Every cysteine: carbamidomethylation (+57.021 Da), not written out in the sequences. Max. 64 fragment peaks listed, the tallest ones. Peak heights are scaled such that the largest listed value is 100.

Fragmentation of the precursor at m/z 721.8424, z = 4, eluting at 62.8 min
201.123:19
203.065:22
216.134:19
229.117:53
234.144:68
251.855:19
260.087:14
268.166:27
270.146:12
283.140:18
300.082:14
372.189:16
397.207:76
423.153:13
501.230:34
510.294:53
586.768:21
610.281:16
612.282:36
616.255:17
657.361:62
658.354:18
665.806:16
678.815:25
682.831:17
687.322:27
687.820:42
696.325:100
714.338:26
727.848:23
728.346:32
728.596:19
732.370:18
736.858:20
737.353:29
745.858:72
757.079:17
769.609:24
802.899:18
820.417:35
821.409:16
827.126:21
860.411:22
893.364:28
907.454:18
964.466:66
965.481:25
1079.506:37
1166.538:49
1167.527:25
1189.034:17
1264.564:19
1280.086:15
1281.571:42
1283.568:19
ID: N(+0.98)GKAEDNYKTTPAVLDSDGSYFLYSK
Probability: 90%
Other candidates: none in contention
Modifications: deamidation on N1
Matched intensity: 69%
Bond coverage: 17 of 25
Observed mass: 2883.340 Da
Residues the ladder does not order: N1-A4, N7-Y8, K9-T11, P12-A13, S25-K26
Peak assignments: 201.123 (internal-LD-CO), 203.065 (internal-DS), 216.134 (y(2)-H2O), 229.117 (internal-LD), 234.144 (y(2)), 260.087 (internal-SDG), 268.166 (internal-PAV), 270.146 (internal-TPA), 283.140 (b(3)-H2O), 372.189 (b(4)), 397.207 (y(3)), 423.153 (internal-DGSY), 501.230 (b(5)), 510.294 (y(4)), 612.282 (b(11)²⁺), 616.255 (b(6)), 657.361 (y(5)), 687.322 (b(13)-H2O²⁺), 687.820 (b(13)-NH3²⁺), 696.325 (b(13)²⁺), 736.858 (b(14)-H2O²⁺), 737.353 (b(14)-NH3²⁺), 745.858 (b(14)²⁺), 820.417 (y(6)), 893.364 (b(8)), 907.454 (y(7)), 964.466 (y(8)), 1079.506 (y(9)), 1166.538 (y(10)), 1281.571 (y(11))

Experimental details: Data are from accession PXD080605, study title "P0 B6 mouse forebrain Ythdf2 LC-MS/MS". enzyme=trypsin. These are HCD spectra acquired on Q Exactive Plus.